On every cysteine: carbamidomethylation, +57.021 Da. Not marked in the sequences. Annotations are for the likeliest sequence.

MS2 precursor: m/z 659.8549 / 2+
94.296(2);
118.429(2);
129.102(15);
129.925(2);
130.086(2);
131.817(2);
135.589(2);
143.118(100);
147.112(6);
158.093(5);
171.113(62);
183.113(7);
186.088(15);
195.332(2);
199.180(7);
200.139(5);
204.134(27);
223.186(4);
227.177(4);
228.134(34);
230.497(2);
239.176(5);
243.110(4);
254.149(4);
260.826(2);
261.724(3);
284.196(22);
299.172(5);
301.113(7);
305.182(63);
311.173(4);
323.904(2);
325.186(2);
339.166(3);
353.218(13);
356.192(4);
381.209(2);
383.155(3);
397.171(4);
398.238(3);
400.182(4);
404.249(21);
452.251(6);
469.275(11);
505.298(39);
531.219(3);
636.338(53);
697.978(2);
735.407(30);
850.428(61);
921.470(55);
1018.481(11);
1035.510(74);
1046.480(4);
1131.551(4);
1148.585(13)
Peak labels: {"y1-H2O": 129.102, "y1-NH3": 130.086, "a2": 143.118, "y1": 147.112, "internal NA-CO": 158.093, "b2": 171.113, "internal NA": 186.088, "internal LL-CO": 199.180, "internal LN-CO": 200.139, "y2": 204.134, "internal LL": 227.177, "internal LN": 228.134, "b3": 284.196, "internal LNA": 299.172, "internal NAD": 301.113, "y3": 305.182, "b4-NH3": 381.209, "b4": 398.238, "internal NADV": 400.182, "y4": 404.249, "b5-NH3": 452.251, "b5": 469.275, "y5": 505.298, "y6": 636.338, "y7": 735.407, "y8": 850.428, "y9": 921.470, "y10-NH3": 1018.481, "y10": 1035.510, "y11": 1148.585}
Peptide: GLLNADVMTVTGK
Confidence: 99%
Could also be: none close
Mods: none
Order not shown by the fragments: G1-L2

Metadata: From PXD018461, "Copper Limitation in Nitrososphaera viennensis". The sample was prepared from Nitrososphaera viennensis EN76. Recorded for this sample: strain: EN76; material: cells; treatment: copper limitation (TETA chelator); time: 13 days; extract: TRIzol protein extract. Enzyme used for proteolysis: trypsin. MS instrument: Q Exactive Plus. Fragments with a clear isotope pattern were recalculated as singly charged ions.